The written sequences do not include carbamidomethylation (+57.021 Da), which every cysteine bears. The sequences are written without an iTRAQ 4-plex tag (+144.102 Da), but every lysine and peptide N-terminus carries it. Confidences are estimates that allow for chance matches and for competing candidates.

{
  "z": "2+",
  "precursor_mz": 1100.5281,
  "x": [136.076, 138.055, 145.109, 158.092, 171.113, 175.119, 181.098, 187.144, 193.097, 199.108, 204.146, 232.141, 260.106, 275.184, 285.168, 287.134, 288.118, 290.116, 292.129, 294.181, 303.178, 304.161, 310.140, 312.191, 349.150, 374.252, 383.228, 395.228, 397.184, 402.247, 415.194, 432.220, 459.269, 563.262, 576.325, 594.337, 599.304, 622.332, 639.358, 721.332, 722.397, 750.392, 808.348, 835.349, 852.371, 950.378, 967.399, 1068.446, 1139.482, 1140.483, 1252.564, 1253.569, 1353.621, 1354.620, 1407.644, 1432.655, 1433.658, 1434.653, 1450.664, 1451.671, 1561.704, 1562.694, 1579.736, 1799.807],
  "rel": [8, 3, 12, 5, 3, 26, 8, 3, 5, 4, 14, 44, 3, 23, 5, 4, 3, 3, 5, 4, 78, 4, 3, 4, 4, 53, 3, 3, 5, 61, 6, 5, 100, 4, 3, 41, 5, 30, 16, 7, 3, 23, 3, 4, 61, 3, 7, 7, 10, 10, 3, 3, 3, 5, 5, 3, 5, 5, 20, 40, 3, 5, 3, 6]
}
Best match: SAVGYQPTLATDMGTMQER
Conf.: confident
Also possible: -
Theoretical neutral mass: 2199.0422 Da; Matched intensity: 89%; Backbone bonds with an ion: 17 of 18; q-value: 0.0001; Source protein: ATP synthase F(1) complex catalytic subunit beta, mitochondrial (Atp5f1b, P56480); Location: 327-345; Organism: Mus musculus; Observed mass: 2199.042 Da; Cleavage: one end was not made by the enzyme
Peak identities:
  136.076 imm. Y
  145.109 whole tag
  158.092 y1-NH3
  171.113 AV internal
  175.119 y1
  181.098 PT-H2O internal
  199.108 PT internal
  204.146 a1
  232.141 b1
  260.106 MQ internal
  275.184 a2
  285.168 b2-H2O
  287.134 y2-NH3
  288.118 ATD internal
  290.116 MGT internal
  292.129 YQ internal
  294.181 PTL-H2O internal
  303.178 b2
  304.161 y2
  312.191 PTL internal
  349.150 GYQ internal
  374.252 a3
  383.228 PTLA internal
  402.247 b3
  415.194 y3-NH3
  432.220 y3
  459.269 b4
  563.262 y4
  594.337 a5
  599.304 PTLATD internal
  622.332 b5
  721.332 y6
  722.397 a6
  750.392 b6
  835.349 y7-NH3
  852.371 y7
  950.378 y8-NH3
  967.399 y8
  1068.446 y9
  1139.482 y10
  1140.483 y10 13C
  1252.564 y11
  1253.569 y11 13C
  1353.621 y12
  1354.620 y12 13C
  1432.655 y13-H2O
  1433.658 y13-H2O 13C
  1434.653 y13-H2O 13C2
  1450.664 y13
  1561.704 y14-NH3
  1562.694 y14-NH3 13C

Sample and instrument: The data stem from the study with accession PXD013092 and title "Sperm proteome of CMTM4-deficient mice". This sample is of Mus musculus origin. Sample details: material: sperm; itraq mix: Cmtm4 knockout and wild type. Digest: trypsin. The mass spectrometer was Q Exactive.